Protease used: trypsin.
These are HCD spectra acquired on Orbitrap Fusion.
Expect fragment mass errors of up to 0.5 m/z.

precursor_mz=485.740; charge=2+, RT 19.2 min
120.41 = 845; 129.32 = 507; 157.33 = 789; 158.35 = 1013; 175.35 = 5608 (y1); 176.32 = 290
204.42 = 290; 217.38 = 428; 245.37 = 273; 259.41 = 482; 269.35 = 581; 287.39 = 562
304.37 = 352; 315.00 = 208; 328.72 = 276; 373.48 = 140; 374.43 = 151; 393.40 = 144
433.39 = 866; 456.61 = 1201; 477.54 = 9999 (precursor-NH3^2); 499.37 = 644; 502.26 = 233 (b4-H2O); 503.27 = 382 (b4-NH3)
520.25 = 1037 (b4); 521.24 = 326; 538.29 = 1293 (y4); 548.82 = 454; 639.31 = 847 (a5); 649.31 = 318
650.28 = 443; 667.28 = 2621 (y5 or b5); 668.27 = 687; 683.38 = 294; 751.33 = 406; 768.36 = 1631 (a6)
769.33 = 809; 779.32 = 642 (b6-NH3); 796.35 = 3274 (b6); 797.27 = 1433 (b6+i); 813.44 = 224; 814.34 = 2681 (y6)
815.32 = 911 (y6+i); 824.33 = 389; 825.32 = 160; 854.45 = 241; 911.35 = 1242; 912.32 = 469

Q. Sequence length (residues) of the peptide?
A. The peptide is 7 residues long.

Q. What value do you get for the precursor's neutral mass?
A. 969.465 Da, calculated as (m/z − 1.00728) × 2.

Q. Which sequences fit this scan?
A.
* RFESFER (confidence 0.99)

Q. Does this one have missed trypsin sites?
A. The sequence shows 1: after R1.

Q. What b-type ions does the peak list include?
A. b4 and b6.